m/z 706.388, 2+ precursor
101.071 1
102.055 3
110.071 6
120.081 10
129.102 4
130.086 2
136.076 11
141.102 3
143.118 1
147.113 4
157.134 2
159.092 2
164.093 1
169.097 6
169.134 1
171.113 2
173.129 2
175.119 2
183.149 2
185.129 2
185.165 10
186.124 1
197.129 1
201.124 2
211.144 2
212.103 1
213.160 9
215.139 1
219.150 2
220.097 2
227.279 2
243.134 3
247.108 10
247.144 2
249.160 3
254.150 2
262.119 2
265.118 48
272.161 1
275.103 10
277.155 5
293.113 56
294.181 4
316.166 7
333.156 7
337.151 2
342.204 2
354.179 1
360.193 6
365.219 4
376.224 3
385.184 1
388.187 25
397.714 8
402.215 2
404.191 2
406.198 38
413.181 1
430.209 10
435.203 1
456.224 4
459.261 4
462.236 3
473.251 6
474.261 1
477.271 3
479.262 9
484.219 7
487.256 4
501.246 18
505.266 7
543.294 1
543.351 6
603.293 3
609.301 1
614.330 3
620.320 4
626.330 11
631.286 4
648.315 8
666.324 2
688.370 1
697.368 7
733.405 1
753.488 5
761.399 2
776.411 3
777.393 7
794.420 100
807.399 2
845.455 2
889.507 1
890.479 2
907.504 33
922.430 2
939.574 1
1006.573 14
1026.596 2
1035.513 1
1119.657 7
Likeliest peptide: EYLVIPAFNAFK (prob. 50%) or EYLVLPAFNAFK (prob. 50%)
Measured neutral mass: 1410.761 Da
Peak labels (first sequence): y1 147.113; y2 294.181; y3 365.219; y4 479.262; y5 626.330; y6 697.368; y7 794.420; y7++ 397.714; y8 907.504; y9 1006.573; y10 1119.657; b2 293.113; b3 406.198; b4 505.266; y1-H2O 129.102; y1-NH3 130.086; y2-NH3 277.155; y4-NH3 462.236; y5-NH3 609.301; y7-NH3 777.393; y8-NH3 890.479; b2-H2O 275.103; b3-H2O 388.187; b4-H2O 487.256; a1 102.055; a2 265.118; a4 477.271; internal-PA-CO 141.102; internal-PA 169.097; internal-IP-CO 183.149; internal-LV-CO 185.165; internal-IP 211.144; internal-LV 213.160; internal-FN 262.119; internal-PAF 316.166; internal-AFN 333.156; internal-YLV 376.224; internal-AFNA 404.191; internal-PAFN 430.209; internal-PAFNA 501.246; internal-PAFNAF 648.315; immonium F 120.081; immonium Y 136.076

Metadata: The sample was digested using trypsin. The experiment used HCD for fragmentation.